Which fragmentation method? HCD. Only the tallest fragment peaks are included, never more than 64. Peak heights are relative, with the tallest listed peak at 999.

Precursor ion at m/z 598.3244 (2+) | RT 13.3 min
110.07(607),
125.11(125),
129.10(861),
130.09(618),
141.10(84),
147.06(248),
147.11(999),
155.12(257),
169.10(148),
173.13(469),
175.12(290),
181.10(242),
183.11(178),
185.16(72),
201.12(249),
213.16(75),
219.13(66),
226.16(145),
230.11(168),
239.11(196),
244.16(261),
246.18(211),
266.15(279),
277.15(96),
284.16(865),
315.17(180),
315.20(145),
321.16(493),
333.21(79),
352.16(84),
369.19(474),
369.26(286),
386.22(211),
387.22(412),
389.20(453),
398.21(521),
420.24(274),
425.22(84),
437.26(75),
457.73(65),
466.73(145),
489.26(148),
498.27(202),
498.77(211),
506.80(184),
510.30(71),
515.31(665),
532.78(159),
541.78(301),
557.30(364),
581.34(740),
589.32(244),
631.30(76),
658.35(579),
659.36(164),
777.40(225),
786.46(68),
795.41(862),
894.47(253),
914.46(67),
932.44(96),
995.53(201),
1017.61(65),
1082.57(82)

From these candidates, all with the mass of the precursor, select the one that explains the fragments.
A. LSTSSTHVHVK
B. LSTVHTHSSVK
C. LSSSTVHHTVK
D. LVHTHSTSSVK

B, peptide LSTVHTHSSVK. Series b and y, matched ions: 9 for A, 14 for B, 8 for C and 7 for D.

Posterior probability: 99%
Assigned peaks: 147.11 y1 | 284.16 b3-H2O | 795.41 y7 | 129.10 y1-H2O | 130.09 y1-NH3 | 110.07 Imm-H | 658.35 y6 | 398.21 y7^2 | 173.13 a2 | 389.20 y7-H2O^2 | 557.30 y5 | 541.78 y10^2 | 420.24 y4 | 894.47 y8 | 201.12 b2 | 589.32 precursor-H2O^2 | 777.40 y7-H2O | 498.77 y9^2 iso1 | 246.18 y2 | 498.27 y9^2 | 995.53 y9 | 239.11 internal-HT | 183.11 b2-H2O | 532.78 y10-H2O^2 | 489.26 y9-H2O^2 | 466.73 b9-H2O^2 | 315.20 y3-H2O | 425.22 internal-STVH | 1082.57 y10 | 333.21 y3